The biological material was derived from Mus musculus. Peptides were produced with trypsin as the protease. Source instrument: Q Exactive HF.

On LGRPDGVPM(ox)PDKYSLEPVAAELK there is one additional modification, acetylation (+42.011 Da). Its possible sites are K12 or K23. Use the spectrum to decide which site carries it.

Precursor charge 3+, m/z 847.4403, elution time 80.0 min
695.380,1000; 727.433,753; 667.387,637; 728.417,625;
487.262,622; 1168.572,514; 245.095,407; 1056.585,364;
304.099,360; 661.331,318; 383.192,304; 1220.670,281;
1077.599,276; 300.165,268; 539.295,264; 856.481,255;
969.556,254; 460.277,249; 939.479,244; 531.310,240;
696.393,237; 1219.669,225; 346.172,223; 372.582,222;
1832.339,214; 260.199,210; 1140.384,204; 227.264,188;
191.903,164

The modification is on K12: LGRPDGVPM(ox)PDK(ac)YSLEPVAAELK. Evidence: b12(2+) at 661.331, y7 at 727.433 and y10 at 1056.585. Fits K12. Does not fit K23.

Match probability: 99%
Interpreted peaks: int(PM(ox)) = 245.095 | y2 = 260.199 | int(PDK(ac)) = 383.192 | y4 = 460.277 | y5 = 531.310 | b5 = 539.295 | b12(2+) = 661.331 | a7 = 667.387 | b7 = 695.380 | y7 = 727.433 | y8 = 856.481 | b9 = 939.479 | y9 = 969.556 | y10 = 1056.585 | y11 = 1219.669 | y11 13C = 1220.670